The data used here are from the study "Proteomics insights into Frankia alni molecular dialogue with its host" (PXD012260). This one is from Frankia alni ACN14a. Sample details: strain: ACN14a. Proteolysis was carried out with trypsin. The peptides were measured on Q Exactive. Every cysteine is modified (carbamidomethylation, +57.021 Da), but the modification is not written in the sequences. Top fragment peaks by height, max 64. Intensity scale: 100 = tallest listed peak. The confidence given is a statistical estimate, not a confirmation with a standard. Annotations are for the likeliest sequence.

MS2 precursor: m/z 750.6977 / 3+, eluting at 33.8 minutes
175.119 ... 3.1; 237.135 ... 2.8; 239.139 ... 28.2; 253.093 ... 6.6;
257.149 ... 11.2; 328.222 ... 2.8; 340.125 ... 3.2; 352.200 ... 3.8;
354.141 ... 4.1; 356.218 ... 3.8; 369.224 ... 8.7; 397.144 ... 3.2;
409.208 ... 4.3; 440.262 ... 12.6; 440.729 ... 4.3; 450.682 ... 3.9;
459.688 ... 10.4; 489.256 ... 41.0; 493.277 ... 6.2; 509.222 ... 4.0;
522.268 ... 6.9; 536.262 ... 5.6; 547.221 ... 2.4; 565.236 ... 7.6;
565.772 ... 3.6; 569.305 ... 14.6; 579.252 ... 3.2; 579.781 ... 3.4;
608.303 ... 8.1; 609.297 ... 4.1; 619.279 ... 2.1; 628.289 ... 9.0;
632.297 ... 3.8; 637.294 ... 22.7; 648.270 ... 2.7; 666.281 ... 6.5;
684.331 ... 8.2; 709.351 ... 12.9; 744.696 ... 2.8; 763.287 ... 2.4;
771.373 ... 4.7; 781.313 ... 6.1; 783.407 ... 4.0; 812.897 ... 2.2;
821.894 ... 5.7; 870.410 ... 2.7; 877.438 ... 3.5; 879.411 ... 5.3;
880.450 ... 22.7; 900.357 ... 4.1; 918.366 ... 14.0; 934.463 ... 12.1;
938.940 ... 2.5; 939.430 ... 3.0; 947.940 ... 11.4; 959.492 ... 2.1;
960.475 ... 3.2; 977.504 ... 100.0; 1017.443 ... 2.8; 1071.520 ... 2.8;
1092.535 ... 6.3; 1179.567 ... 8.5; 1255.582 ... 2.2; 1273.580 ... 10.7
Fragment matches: y1 175.119; y3 369.224; y4 440.262; y5 569.305; y6 684.331; y7 783.407; y8 880.450; y8^2 440.729; y9 977.504; y9^2 489.256; y10 1092.535; y11 1179.567; y15^2 771.373; y16^2 821.894; y17^2 879.411; y18^2 947.940; y18^3 632.297; b2 257.149; b3 356.218; b4 493.277; b5 608.303; b6 709.351; b8 877.438; b9 934.463; b10 1071.520; b10^2 536.262; b11^2 579.781; b12 1273.580; b12^2 637.294; y3-NH3 352.200; y9-H2O 959.492; y9-NH3 960.475; y16-H2O^2 812.897; y17-H2O^2 870.410; y18-H2O^2 938.940; y18-NH3^2 939.430; b2-H2O 239.139; b12-H2O^2 628.289; a3 328.222; p-H2O^3 744.696; internal VH 237.135; internal HD 253.093; internal HSD 340.125; internal HDT 354.141; internal GHSD 397.144; internal DPPV 409.208; internal PAGHSD 565.236
Peptide call: (ac)-TLVHDTPAGHSDPPVDEAPPR, 99%
Mods: acetylation on the N-terminus | Precursor mass error: -0.0 ppm | Cleavages seen: 17 of 20 | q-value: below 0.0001 | Protein: Cytochrome c oxidase subunit 1 (ctaD, Q0RI82) | Position in protein: 2-22 | Protein's organism: Frankia alni | Precursor neutral mass: 2249.071 Da | Order not shown by the fragments: T1-L2, P7-A8